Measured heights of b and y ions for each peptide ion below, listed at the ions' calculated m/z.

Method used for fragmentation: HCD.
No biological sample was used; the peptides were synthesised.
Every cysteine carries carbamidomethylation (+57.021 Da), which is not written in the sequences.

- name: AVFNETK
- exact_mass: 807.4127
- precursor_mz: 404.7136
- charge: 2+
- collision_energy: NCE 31
        mz        int Annotation
--------------------------------
   638.314        100         y5
   248.160         46         y2
   491.246         31         y4
   171.113         28         b2
   377.203         14         y3
   147.113          9         y1
   737.383          6         y6
   319.661          1       y5^2
   369.195          1       y6^2
   318.181          1         b3

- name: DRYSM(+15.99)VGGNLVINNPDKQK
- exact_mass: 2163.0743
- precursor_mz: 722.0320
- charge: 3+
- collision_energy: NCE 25
        mz        int Annotation
--------------------------------
   555.256        100      b10^2
   956.516         69         y8
   843.432         53         y7
   996.420         33         b9
   615.346         33         y5
  1109.504         32        b10
   498.714         30       b9^2
   478.762         27       y8^2
  1055.584         25         y9
   604.790         23      b11^2
   403.266         22         y3
   729.389         21         y6
  1208.573         19        b11
   528.296         15       y9^2
   768.334         14         b6
   147.113         12         y1
  1009.492         10      b18^2
   669.266         10         b5
   422.220          9       y7^2
   584.838          8      y10^2
   775.375          8      b14^2
   882.377          7         b8
   661.332          7      b12^2
   881.415          6      b16^2
   825.356          6         b7
   698.881          6      y13^2
   275.171          6         y2
  1321.657          5        b12
   641.859          4      y11^2
   413.182          4       b7^2
   718.354          4      b13^2
   365.198          3       y6^2
   946.980          3      y17^2
   272.135          2         b2

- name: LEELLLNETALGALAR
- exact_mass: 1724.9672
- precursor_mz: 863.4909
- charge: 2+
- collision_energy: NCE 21
        mz        int Annotation
--------------------------------
  1015.553        100        y10
  1128.637         78        y11
   598.345         62         b5
   487.299         59         y5
   485.261         51         b4
   711.429         47         b6
   772.468         44         y8
   372.177         36         b3
   901.510         33         y9
  1241.721         33        y12
   600.383         27         y6
   671.420         24         y7
   359.240         22         y3
   243.134         19         b2
   742.428         15      y14^2
  1126.599         15        b10
  1239.683         15        b11
   430.277         15         y4
   954.514         15         b8
   246.156         14         y2
   825.472         11         b7
   175.119          9         y1
  1354.805          9        y13
  1055.562          8         b9
  1367.742          8        b13
   677.906          6      y13^2
  1296.705          5        b12
  1480.826          3        b14
  1483.848          3        y14
   621.364          3      y12^2
  1551.863          2        b15
   806.949          2      y15^2

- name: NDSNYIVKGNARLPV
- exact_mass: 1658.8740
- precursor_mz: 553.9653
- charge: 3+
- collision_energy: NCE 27
        mz        int Annotation
--------------------------------
   715.909        100      y13^2
   215.139         69         y2
   615.372         67      y11^2
   773.423         66      y14^2
   477.298         57       y9^2
   672.393         52      y12^2
   230.077         38         b2
   533.840         37      y10^2
   118.086         32         y1
   726.426         30         y7
   427.764         27       y8^2
   854.521         20         y8
   953.589         17         y9

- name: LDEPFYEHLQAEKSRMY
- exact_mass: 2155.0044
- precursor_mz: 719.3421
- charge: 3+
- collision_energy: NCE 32
        mz        int Annotation
--------------------------------
   899.933        100      y14^2
   229.118         92         b2
   777.872         49      y12^2
   851.406         39      y13^2
   631.819         35      y10^2
  1012.488         32         y8
   884.429         29         y7
   696.340         28      y11^2
  1125.572         22         y9
   684.350         20         y5
  1021.967         18      y16^2
   556.255         16         y4
  1262.631         14        y10
   813.392         13         y6
   358.161         13         b3
   964.454         10      y15^2
   563.290          8       y9^2
  1391.674          7        y11
   182.081          6         y1
   469.223          4         y3
  1554.737          3        y12
   442.718          3       y7^2
   506.748          2       y8^2
   407.200          1       y6^2
   455.214          1         b4
   342.679          1       y5^2
   313.122          1         y2

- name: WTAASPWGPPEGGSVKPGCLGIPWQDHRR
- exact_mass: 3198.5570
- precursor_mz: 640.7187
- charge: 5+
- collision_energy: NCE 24
        mz        int Annotation
--------------------------------
   749.380        100      y20^3
   674.015         33      y18^3
   781.731         25      y21^3
   800.738         22      y22^3
   857.394         22         b8
   717.029         13      y19^3
   614.293         10         b6
   288.134          9         b2
   234.643          9       y3^2
   800.373          9         b7
   796.399          7      y13^2
   517.241          7         b5
   655.008          6      y17^3
   531.269          6      y13^3
   430.208          5         b4
   175.119          5         y1
   639.347          4      y10^2
   497.752          3       y7^2
   747.873          3      y12^2
   895.115          3      y24^3
   359.171          2         b3
   573.967          2      y14^3

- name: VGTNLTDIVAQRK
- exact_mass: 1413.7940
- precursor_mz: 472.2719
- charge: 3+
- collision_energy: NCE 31
        mz        int Annotation
--------------------------------
   658.370        100      y12^2
   502.310         79         y4
   601.378         64         y5
   930.537         58         y8
   829.489         38         y7
   579.336         35      y10^2
   629.859         31      y11^2
   465.772         29       y8^2
   522.314         25       y9^2
   714.462         22         y6
   157.097         19         b2
   431.272         16         y3
   147.113         15         y1
   357.735         12       y6^2
   415.248         12       y7^2
   301.193         12       y5^2
  1043.621         10         y9
   251.658          9       y4^2
   701.346          7         b7
   485.272          7         b5
   258.145          6         b3
   303.214          6         y2
   814.430          4         b8
   913.499          3         b9

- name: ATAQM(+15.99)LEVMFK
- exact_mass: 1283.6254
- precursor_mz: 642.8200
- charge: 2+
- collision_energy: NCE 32
        mz        int Annotation
--------------------------------
   913.452        100         y7
   766.417         91         y6
   147.113         87         y1
   294.181         84         y2
   425.222         76         y3
   653.333         57         y5
   173.092         54         b2
   524.290         54         y4
  1112.548         39         y9
  1041.511         32         y8
   521.259         21       y8^2
   556.778          7       y9^2
   991.459          7         b9
   607.301          6      y10^2

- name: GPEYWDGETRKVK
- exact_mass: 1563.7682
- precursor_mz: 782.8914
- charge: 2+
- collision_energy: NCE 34
        mz        int Annotation
--------------------------------
   284.124        100         b3
  1118.595         89         y9
   817.489         86         y7
   932.516         77         y8
   155.081         56         b2
  1281.659         31        y10
   641.333         28      y10^2
   631.425         27         y5
   709.839         24      b12^2
   447.187         21         b4
   147.113         15         y1
   754.381         14      y12^2
  1410.701         13        y11
   748.294         11         b6
   633.267         11         b5
   559.801         10       y9^2
   246.181          8         y2
   660.304          7      b11^2
  1319.601          7        b11
   374.276          6         y3
   530.377          4         y4
   409.248          4       y7^2
   760.468          3         y6

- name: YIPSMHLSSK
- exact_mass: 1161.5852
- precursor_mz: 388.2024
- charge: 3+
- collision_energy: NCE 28
        mz        int Annotation
--------------------------------
   443.726        100       y8^2
   789.392         47         y7
   702.360         19         y6
   571.320         17         y5
   321.177         12         y3
   434.261         12         y4
   395.200         12       y7^2
   147.113         11         y1
   277.155         10         b2
   234.145          9         y2
   286.164          4       y5^2
   351.684          4       y6^2
   886.445          1         y8
   500.268          1       y9^2

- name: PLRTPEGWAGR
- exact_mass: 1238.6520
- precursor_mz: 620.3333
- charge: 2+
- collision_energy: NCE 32
        mz        int Annotation
--------------------------------
   772.374        100         y7
   546.278         83         y5
   873.421         81         y8
   175.119         58         y1
   367.245         58         b3
   694.388         56         b6
  1065.548         34        b10
   515.265         30       y9^2
   211.144         23         b2
   937.489         21         b8
   468.293         21         b4
  1008.526         20         b9
   751.410         18         b7
   571.807         12      y10^2
   469.248         11       b8^2
   489.257          9         y4
   504.767          8       b9^2
   303.178          8         y3
   533.277          7      b10^2
   232.140          7         y2
   675.321          5         y6
   437.214          4       y8^2
   386.690          3       y7^2

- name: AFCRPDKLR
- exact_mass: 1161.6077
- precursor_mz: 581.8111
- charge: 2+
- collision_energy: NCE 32
        mz        int Annotation
--------------------------------
   747.324        100         b6
   416.298         94         y3
   175.119         65         y1
   628.378         38         y5
   988.503         27         b8
   875.419         18         b7
   535.245         14         b4
   494.755          8       b8^2
   288.203          6         y2
   219.113          5         b2